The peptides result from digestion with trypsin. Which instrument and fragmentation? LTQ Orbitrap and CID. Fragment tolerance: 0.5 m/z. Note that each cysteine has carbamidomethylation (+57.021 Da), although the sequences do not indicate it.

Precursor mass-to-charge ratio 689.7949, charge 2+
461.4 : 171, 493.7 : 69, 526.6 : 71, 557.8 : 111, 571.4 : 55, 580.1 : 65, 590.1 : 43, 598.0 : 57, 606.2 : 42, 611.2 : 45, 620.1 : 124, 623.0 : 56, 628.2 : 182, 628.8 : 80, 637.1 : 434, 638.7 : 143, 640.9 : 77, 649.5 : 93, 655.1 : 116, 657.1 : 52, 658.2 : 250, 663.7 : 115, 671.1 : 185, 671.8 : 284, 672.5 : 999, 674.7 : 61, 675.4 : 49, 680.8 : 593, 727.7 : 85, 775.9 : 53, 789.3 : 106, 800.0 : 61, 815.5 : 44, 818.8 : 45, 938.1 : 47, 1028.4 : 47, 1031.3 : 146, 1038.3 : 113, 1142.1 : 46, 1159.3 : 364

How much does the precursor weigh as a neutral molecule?
Take the m/z, subtract 1.00728, multiply what remains by 2, and you get 1377.575 Da.

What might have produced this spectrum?
YCQLSHNQQNS
Estimated probability: 0.98
Other candidates: n/a

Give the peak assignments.
y5+ at 590.1 | b10++ at 637.1 | prec-H2O++ at 680.8 | b6+ at 789.3 | b8+ at 1031.3 | y9-NH3+ at 1038.3 | b9+ at 1159.3

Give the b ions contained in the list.
b6, b8, b9 and b10.

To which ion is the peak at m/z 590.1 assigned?
The peak at m/z 590.1 comes from y5+, that is, the last 5 residues (NQQNS), charge 1+.